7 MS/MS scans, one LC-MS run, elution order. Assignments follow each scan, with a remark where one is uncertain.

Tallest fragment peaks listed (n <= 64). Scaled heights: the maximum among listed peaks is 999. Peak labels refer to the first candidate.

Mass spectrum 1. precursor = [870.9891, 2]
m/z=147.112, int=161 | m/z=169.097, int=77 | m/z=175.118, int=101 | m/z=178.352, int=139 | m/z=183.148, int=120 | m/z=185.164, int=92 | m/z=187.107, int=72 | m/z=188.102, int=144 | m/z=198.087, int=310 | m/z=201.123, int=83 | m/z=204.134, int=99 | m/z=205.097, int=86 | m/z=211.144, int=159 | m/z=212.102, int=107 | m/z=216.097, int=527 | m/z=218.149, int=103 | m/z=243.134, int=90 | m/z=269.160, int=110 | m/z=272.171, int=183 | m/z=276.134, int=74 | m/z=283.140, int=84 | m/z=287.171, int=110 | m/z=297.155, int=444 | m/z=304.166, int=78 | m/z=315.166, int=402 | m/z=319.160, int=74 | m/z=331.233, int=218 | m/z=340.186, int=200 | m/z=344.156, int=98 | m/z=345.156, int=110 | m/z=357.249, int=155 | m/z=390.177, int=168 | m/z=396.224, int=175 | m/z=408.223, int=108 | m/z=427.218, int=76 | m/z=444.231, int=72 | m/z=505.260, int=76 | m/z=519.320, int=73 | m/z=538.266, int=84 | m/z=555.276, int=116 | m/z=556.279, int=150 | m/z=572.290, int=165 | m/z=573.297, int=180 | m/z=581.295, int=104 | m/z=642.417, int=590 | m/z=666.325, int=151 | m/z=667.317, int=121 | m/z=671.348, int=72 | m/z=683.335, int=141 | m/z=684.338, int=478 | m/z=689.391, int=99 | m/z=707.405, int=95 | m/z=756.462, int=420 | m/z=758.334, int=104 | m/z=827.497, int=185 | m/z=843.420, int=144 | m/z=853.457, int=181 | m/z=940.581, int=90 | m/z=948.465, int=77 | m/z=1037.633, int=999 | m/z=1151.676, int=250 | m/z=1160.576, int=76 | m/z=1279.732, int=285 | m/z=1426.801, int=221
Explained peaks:
mz,ion
147.112,y_1 +K
218.149,y_2 +A
331.233,y_3 +L
642.417,y_6 +PTI
756.462,y_7 +N
940.581,y_9 +AI
1037.633,y_10 +P
519.320,y_10(2+)
1151.676,y_11 +N
1279.732,y_13 +GA
1426.801,y_14 +F
216.097,b_2 +NT
315.166,b_3 +V
201.123,y_2-17
198.087,b_2-18
297.155,b_3-18
188.102,a_2
287.171,a_3
169.097,internal-PA
205.097,internal-FG
212.102,internal-NP
276.134,internal-FGA
283.140,internal-ANP
304.166,internal-VFG
390.177,internal-FGAN
396.224,internal-NPAI
Top candidate: NTVFGANPAINPTILAK (prob. 99%)
Modified residues: none
Molecular formula: C79H129N21O23
Calculated monoisotopic mass: 1739.9570 Da

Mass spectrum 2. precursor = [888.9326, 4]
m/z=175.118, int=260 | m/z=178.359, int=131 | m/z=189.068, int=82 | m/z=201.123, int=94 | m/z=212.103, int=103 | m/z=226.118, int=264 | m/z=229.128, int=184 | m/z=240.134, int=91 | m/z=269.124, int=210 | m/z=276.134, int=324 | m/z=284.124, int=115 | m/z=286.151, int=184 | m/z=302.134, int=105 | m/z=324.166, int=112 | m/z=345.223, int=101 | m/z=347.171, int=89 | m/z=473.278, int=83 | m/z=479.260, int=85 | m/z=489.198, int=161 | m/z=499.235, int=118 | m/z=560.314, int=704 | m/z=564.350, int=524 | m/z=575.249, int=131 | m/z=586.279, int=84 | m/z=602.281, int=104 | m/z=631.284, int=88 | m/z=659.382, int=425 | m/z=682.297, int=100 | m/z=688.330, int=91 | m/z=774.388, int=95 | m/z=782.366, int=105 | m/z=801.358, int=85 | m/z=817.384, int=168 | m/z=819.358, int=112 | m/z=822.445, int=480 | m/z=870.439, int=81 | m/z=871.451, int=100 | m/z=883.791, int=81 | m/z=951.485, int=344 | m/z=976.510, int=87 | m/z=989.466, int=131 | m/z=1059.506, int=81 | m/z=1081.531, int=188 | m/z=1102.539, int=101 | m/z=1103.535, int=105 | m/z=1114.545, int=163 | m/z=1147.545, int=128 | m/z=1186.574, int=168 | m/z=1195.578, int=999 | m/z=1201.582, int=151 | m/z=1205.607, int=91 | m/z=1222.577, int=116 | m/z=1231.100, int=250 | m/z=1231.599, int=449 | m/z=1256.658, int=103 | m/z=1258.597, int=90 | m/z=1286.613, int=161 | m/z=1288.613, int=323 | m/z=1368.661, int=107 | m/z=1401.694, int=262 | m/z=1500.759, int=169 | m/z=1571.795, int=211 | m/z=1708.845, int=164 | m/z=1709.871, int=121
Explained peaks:
mz,ion
175.118,y_1 +R
345.223,y_3 +GL
473.278,y_4 +Q
560.314,y_5 +S
659.382,y_6 +V
822.445,y_7 +Y
951.485,y_8 +E
1114.545,y_9 +Y
1201.582,y_10 +S
1288.613,y_11 +S
1401.694,y_12 +L
1500.759,y_13 +V
1571.795,y_14 +A
1708.845,y_15 +H
1081.531,y_20(2+)
1195.578,y_22(2+) +PM
1231.100,y_23(2+) +A
1368.661,y_25(2+) +FQ
229.128,b_2 +[Carbamyl]-GK
286.151,b_3 +G
631.284,b_6 +MVD
817.384,b_8 +SV
1186.574,y_22-18(2+)
1222.577,y_23-17(2+)
1286.613,y_24-17(2+)
212.103,b_2-17
269.124,b_3-17
499.235,b_5-17
189.068,internal-GM
201.123,internal-LS
276.134,internal-FQ
284.124,internal-VDS-18
302.134,internal-VDS
347.171,internal-FQA
1231.599,y_23(2+) 13C
Top candidate: [Carbamyl]-GKGMVDSVFQAPMGTGTHHAVLSSYEYVSQGLR (prob. 45%); else GK[Carbamyl]GMVDSVFQAPMGTGTHHAVLSSYEYVSQGLR (prob. 45%)
Too few site-determining ions to place the modification firmly.

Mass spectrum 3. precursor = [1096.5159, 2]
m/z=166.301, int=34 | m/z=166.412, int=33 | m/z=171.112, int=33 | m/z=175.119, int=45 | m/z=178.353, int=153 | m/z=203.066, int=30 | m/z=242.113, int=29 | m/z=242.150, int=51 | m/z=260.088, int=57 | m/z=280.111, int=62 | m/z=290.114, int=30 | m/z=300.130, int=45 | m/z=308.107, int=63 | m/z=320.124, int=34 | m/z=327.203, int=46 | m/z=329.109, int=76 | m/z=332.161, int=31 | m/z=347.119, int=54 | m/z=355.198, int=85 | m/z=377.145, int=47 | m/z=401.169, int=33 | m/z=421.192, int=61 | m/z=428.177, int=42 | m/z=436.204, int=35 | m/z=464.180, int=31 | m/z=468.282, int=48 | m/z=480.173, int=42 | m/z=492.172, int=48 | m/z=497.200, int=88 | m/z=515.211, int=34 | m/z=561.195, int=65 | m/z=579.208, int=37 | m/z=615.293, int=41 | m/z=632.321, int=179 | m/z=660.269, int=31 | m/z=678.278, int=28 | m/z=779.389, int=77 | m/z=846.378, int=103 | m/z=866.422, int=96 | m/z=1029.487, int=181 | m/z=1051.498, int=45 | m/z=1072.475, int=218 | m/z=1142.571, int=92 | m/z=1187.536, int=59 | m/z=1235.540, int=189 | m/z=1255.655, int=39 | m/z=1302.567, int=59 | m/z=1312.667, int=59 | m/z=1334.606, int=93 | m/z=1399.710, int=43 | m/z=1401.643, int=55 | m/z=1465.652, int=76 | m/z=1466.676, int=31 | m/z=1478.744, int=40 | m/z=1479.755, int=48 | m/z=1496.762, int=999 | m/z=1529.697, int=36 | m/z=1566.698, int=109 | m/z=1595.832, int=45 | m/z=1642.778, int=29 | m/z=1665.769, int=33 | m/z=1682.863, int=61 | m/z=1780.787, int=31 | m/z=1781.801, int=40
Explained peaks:
mz,ion
175.119,y_1 +R
436.204,y_3 +TC[Carbamidomethyl]
632.321,y_5 +PV
779.389,y_6 +F
866.422,y_7 +S
1029.487,y_8 +Y
1142.571,y_9 +I
1255.655,y_10 +L
1312.667,y_11 +G
1399.710,y_12 +S
1496.762,y_13 +P
1595.832,y_14 +V
1682.863,y_15 +S
203.066,b_2 +SD
260.088,b_3 +G
347.119,b_4 +S
615.293,y_5-17
1478.744,y_13-18
329.109,b_4-18
492.172,b_5-18
579.208,b_6-18
678.278,b_7-18
171.112,internal-GL
242.113,internal-PSG
332.161,internal-SFP
355.198,internal-PSGL
468.282,internal-PSGLI
1479.755,y_13-18 13C
Top candidate: SDGSYSVPSGLIYSFPVTC[Carbamidomethyl]R (prob. 90%)
Modified residues: carbamidomethylation on C19
Molecular formula: C97H146N24O32S
Calculated monoisotopic mass: 2191.0256 Da

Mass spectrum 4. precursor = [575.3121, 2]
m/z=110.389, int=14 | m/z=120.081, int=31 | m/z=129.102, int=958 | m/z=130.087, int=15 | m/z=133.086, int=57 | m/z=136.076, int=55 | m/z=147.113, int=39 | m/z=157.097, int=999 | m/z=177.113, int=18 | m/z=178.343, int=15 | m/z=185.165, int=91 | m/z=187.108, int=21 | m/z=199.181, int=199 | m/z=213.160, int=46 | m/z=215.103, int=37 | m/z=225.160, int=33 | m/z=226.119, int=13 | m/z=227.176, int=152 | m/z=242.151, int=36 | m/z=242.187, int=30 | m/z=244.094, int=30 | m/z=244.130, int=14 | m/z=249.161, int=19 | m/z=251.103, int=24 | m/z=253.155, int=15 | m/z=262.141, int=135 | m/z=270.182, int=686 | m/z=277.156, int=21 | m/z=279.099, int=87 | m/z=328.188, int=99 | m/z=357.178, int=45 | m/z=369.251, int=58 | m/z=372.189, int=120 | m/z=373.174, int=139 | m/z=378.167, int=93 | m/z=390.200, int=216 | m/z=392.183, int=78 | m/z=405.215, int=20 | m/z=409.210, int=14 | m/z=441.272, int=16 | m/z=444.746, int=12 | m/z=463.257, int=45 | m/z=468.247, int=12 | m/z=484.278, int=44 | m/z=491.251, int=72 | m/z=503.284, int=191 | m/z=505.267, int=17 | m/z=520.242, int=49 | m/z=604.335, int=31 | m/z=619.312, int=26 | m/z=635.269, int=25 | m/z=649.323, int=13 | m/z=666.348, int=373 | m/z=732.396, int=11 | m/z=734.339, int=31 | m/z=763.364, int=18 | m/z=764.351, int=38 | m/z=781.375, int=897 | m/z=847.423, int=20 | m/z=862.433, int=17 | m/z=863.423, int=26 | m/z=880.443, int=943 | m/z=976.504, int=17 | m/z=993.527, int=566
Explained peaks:
mz,ion
147.113,y_1 +K
262.141,y_2 +D
390.200,y_3 +Q
503.284,y_4 +L
666.348,y_5 +Y
781.375,y_6 +D
880.443,y_7 +V
993.527,y_8 +L
157.097,b_1 +[Carbamyl]-I
270.182,b_2 +L
369.251,b_3 +V
484.278,b_4 +D
130.087,y_1-17
244.130,y_2-18
372.189,y_3-18
373.174,y_3-17
649.323,y_5-17
763.364,y_6-18
764.351,y_6-17
862.433,y_7-18
863.423,y_7-17
976.504,y_8-17
129.102,a_1
242.187,a_2
185.165,internal-LV-28
187.108,internal-VD-28
213.160,internal-LV
215.103,internal-VD
242.151,internal-LQ
244.094,internal-QD
249.161,internal-YL-28
251.103,internal-DY-28
277.156,internal-YL
279.099,internal-DY
328.188,internal-LVD
357.178,internal-LQD
378.167,internal-VDY
392.183,internal-DYL
405.215,internal-YLQ
491.251,internal-LVDY
520.242,internal-DYLQ
136.076,immonium Y
Top candidate: [Carbamyl]-ILVDYLQDK (prob. 85%)
Modified residues: carbamylation on the N-terminus
Molecular formula: C52H84N12O17
Calculated monoisotopic mass: 1148.6077 Da

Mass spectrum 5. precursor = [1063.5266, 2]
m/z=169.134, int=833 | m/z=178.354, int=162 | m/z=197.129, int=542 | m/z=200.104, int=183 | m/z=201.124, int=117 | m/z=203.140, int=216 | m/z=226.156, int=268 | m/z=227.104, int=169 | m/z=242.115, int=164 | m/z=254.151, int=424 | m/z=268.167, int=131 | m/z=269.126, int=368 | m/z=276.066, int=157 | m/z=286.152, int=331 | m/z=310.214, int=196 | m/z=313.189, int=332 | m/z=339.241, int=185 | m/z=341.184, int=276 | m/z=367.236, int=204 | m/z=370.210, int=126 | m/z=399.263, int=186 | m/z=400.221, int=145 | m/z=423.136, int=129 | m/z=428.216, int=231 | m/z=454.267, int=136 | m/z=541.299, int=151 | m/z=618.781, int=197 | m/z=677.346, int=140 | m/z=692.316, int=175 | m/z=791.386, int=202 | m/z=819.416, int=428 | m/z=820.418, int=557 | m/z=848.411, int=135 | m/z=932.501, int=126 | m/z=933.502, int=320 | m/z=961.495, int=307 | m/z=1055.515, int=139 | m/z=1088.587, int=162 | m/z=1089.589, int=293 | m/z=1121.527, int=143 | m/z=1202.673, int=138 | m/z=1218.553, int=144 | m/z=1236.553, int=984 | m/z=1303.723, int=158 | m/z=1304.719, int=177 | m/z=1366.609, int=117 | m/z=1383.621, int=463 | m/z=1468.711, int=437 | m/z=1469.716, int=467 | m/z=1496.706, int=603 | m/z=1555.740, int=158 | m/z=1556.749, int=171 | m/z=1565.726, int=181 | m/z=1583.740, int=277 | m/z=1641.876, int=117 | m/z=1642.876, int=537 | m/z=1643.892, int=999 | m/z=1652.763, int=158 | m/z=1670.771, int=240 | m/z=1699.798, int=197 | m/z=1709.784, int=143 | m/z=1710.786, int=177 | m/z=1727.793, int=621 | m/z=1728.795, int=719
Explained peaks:
mz,ion
203.140,y_2 +IA
399.263,y_4 +PV
286.152,b_2 +ER
677.346,b_5 +PFF
791.386,b_6 +N
848.411,b_7 +G
961.495,b_8 +L
1121.527,b_9 +C[Carbamidomethyl]
1236.553,b_10 +D
618.781,b_10(2+)
1383.621,b_11 +F
692.316,b_11(2+)
1496.706,b_12 +L
1583.740,b_13 +S
1670.771,b_14 +S
1727.793,b_15 +G
269.126,b_2-17
1218.553,b_10-18
1565.726,b_13-18
1652.763,b_14-18
1709.784,b_15-18
820.418,a_7
933.502,a_8
1468.711,a_12
1555.740,a_13
1699.798,a_15
242.115,internal-SGP
254.151,internal-GPV
310.214,internal-PVI
341.184,internal-SGPV
367.236,internal-GPVI
423.136,internal-C[Carbamidomethyl]DF
1469.716,a_12 13C
1556.749,a_13 13C
1710.786,b_15-18 13C
1728.795,b_15 13C
Top candidate: ERPFFNGLC[Carbamidomethyl]DFLSSGPVIA (prob. 99%)
Modified residues: carbamidomethylation on C9
Molecular formula: C97H144N24O28S
Calculated monoisotopic mass: 2125.0303 Da

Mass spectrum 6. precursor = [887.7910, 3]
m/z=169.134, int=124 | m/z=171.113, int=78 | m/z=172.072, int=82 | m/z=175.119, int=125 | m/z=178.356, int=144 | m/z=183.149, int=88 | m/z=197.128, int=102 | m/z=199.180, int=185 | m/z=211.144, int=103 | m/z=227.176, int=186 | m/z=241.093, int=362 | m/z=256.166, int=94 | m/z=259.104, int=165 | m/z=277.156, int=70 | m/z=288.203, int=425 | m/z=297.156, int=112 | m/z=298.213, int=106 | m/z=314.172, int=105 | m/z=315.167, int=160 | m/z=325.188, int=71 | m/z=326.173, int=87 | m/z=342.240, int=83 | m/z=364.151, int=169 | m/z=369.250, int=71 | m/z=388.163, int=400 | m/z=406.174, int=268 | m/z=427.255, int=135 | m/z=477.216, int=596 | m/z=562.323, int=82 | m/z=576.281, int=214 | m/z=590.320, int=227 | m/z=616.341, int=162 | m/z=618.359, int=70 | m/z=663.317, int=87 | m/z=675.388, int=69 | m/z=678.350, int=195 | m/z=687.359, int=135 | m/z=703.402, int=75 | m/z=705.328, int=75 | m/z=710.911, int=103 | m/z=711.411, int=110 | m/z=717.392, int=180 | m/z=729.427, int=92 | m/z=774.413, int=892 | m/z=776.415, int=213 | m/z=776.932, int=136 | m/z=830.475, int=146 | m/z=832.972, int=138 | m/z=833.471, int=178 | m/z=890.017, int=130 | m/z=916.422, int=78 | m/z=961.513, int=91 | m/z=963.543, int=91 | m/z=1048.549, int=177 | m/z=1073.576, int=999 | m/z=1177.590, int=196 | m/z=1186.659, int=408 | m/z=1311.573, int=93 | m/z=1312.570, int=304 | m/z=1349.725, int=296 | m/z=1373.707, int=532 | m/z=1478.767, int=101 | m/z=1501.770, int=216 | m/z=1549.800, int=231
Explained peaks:
mz,ion
616.341,y_5
729.427,y_6 +L
830.475,y_7 +T
961.513,y_8 +M
1048.549,y_9 +S
1177.590,y_10 +E
1373.707,y_12 +PV
687.359,y_12(2+)
1501.770,y_14 +GA
172.072,b_2 +[Carbamyl]-GA
259.104,b_3 +S
406.174,b_4 +F
576.281,b_6 +AV
705.328,b_7 +E
678.350,y_12-18(2+)
241.093,b_3-18
388.163,b_4-18
916.422,b_10-18
325.188,internal-GAPV
326.173,internal-PVE
Top candidate: [Carbamyl]-GASFAVEGATLLGAPVESMTLNQQVK (prob. 90%)
Modified residues: carbamylation on the N-terminus
Molecular formula: C115H189N31O39S
Calculated monoisotopic mass: 2660.3480 Da

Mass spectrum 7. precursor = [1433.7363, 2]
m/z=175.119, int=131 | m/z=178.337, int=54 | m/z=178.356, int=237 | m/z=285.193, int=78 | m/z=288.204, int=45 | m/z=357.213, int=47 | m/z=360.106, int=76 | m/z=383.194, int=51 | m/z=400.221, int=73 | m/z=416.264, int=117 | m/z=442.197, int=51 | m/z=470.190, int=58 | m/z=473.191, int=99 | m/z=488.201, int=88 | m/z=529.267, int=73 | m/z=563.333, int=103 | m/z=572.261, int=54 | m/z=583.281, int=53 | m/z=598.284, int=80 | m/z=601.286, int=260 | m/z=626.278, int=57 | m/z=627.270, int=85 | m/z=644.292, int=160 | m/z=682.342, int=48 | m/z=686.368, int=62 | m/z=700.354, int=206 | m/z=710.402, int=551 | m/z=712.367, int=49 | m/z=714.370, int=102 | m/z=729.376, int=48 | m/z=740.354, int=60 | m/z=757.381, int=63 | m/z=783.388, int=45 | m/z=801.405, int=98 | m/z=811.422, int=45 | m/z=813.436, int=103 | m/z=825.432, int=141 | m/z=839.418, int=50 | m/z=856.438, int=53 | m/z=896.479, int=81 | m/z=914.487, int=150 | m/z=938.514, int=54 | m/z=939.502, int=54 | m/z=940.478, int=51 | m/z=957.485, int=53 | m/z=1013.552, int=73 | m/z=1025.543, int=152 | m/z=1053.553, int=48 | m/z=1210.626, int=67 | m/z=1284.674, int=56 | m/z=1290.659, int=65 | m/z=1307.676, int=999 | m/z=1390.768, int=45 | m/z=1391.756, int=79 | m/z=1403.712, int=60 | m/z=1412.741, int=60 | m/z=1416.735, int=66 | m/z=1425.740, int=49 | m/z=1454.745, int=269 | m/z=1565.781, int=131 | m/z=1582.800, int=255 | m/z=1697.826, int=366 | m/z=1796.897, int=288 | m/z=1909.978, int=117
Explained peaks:
mz,ion
175.119,y_1 +R
288.204,y_2 +L
416.264,y_4 +GA
563.333,y_5 +F
710.402,y_6 +F
825.432,y_7 +D
938.514,y_8 +I
1025.543,y_9 +S
1210.626,y_11 +GQ
1307.676,y_12 +P
1454.745,y_13 +F
1582.800,y_14 +Q
1697.826,y_15 +D
1796.897,y_16 +V
1909.978,y_17 +L
285.193,b_2 +[Carbamyl]-IK
400.221,b_3 +D
529.267,b_4 +E
644.292,b_5 +D
757.381,b_6 +I
856.438,b_7 +V
957.485,b_8 +T
1284.674,b_11 +LVD
1412.741,b_12 +Q
1290.659,y_12-17
1565.781,y_14-17
783.388,y_14-17(2+)
383.194,b_3-17
626.278,b_5-18
627.270,b_5-17
740.354,b_6-17
839.418,b_7-17
940.478,b_8-17
1053.553,b_9-17
729.376,a_6
360.106,internal-DED
473.191,internal-DEDI
488.201,internal-KDED
598.284,internal-PGQSID
Top candidate: [Carbamyl]-IKDEDIVTLVDQFPGQSIDFFGALR (prob. 75%); else IK[Carbamyl]DEDIVTLVDQFPGQSIDFFGALR (prob. 15%)
Too few site-determining ions to place the modification firmly.

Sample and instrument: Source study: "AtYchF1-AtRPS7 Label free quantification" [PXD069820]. Source organism: Arabidopsis thaliana. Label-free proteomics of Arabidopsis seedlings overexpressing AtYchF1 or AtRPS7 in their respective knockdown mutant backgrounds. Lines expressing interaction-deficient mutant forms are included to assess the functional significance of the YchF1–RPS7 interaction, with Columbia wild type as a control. The sample: material: whole seedlings; time: 11 days old. Digestion was done with trypsin. Instrument: Orbitrap Fusion Lumos (fragmentation by HCD).